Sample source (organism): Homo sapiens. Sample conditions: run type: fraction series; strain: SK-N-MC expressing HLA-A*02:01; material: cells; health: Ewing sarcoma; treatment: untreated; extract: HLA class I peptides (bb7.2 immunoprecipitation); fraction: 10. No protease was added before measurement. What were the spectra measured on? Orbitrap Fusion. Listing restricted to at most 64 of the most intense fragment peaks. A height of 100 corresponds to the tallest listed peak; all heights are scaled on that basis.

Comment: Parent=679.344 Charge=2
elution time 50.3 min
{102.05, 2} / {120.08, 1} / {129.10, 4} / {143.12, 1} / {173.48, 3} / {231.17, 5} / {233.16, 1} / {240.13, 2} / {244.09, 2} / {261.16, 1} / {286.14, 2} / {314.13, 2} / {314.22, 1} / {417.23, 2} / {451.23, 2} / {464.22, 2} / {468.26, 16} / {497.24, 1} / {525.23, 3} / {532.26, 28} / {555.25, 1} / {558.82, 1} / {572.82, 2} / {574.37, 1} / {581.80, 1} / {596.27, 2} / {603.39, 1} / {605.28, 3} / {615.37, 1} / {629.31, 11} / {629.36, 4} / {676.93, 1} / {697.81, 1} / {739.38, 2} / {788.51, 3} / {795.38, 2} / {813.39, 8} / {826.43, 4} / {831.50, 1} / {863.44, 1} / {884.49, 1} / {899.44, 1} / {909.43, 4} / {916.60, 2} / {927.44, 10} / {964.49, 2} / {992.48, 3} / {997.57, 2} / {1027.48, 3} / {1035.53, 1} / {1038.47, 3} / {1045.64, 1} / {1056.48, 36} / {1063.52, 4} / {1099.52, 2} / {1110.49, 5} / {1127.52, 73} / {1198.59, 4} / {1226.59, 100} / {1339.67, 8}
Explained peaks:
231.17 → y2
826.43 → y8
417.23 → b3
532.26 → b4
629.31 → b5
813.39 → b7
927.44 → b8
464.22 → b8^2+
1056.48 → b9
1127.52 → b10
1226.59 → b11
468.26 → b4-CH4SO
795.38 → b7-H2O
863.44 → b8-CH4SO
909.43 → b8-H2O
992.48 → b9-CH4SO
1038.47 → b9-H2O
1063.52 → b10-CH4SO
1110.49 → b10-NH3
555.25 → b10-H2O^2+
605.28 → b11-NH3^2+
899.44 → a8
1099.52 → a10
1198.59 → a11
244.09 → internal NE
525.23 → internal PPSNE
596.27 → internal PPSNEA
102.05 → imm(E)
Possible sequences:
1) RLM(+15.99)DPPSNEAVL (confidence 99%)
Formula: C57H96N16O20S | Explained intensity: 84% | Bond coverage: 8 of 11 | Taxon: Homo sapiens | Order taken from the database: R1-M3, P6-S7